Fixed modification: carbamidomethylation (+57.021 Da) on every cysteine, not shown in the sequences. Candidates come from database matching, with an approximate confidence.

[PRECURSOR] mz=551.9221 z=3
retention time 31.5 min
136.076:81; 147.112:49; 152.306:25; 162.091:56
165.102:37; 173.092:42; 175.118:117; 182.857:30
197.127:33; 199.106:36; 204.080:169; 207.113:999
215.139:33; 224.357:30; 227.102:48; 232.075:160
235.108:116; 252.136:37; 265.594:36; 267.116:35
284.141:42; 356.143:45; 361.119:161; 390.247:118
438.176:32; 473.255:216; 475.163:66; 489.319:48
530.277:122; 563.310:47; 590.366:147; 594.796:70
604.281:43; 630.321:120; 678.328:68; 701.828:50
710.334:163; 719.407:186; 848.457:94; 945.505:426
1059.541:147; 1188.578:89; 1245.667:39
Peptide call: SFCAENPEETVSKR, probability 99%
Mods: only the fixed ones; Chemical formula: C68H108N20O26S; Matched intensity: 81%; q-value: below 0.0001; Species: Homo sapiens; Precursor neutral mass: 1652.744 Da; Order not fixed by the main ion series: S1-F2, S12-K13
Marked peaks:
175.118 → y1
390.247 → y3
489.319 → y4
590.366 → y5
719.407 → y6
848.457 → y7
945.505 → y8
473.255 → y8 2+
1059.541 → y9
530.277 → y9 2+
1188.578 → y10
594.796 → y10 2+
630.321 → y11 2+
710.334 → y12 2+
235.108 → b2
701.828 → y12-NH3 2+
207.113 → a2
204.080 → int CA-CO
227.102 → int PE
232.075 → int CA
361.119 → int CAE
475.163 → int CAEN

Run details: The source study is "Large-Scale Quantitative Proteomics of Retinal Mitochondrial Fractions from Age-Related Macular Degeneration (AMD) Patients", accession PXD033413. The sample analysed here came from Homo sapiens. Experimental condition: material: retinal pigment epithelium, organelle-enriched fraction; clinical group: no AMD (Minnesota Grading System stage 1). Digestion was done with trypsin. Recorded on Orbitrap Fusion Lumos.